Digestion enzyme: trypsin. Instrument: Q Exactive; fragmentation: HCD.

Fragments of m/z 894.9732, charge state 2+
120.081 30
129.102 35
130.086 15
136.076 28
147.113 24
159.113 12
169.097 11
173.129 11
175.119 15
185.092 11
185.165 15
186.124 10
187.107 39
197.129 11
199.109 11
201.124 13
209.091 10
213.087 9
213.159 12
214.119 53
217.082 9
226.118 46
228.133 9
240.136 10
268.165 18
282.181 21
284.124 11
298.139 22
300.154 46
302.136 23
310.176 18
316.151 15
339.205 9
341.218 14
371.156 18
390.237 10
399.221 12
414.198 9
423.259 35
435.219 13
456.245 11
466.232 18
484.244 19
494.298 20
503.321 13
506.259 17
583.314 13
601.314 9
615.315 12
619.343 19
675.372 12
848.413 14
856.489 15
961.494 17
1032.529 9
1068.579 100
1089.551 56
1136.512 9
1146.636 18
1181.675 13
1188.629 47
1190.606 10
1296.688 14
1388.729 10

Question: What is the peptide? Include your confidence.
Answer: VSVDSIVGAINDLASNSK
Confidence: 99%

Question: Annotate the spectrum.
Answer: y1-H2O (129.102); y1-NH3 (130.086); y1 (147.113); a2 (159.113); b2-H2O (169.097); b2 (187.107); VGA internal (228.133); b3-H2O (268.165); SVD-H2O internal (284.124); DSI-H2O internal (298.139); DLA internal (300.154); SVD internal (302.136); DSI internal (316.151); IVGA internal (341.218); AIND internal (414.198); y4 (435.219); INDL internal (456.245); y5 (506.259); b6-H2O (583.314); b6 (601.314); y6 (619.343); y8 (848.413); y9 (961.494); y10 (1032.529); y11 (1089.551); y12 (1188.629); y14 (1388.729)

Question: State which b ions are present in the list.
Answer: b2 and b6.

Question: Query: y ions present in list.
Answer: y1, y4, y5, y6, y8, y9, y10, y11, y12 and y14.

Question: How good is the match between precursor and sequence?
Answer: Referenced to the computed m/z of 894.9705, the error is +3.0 ppm.

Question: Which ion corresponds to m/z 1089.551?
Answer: The ion at m/z 1089.551 is y11, corresponding to the last 11 residues (GAINDLASNSK), charge 1+.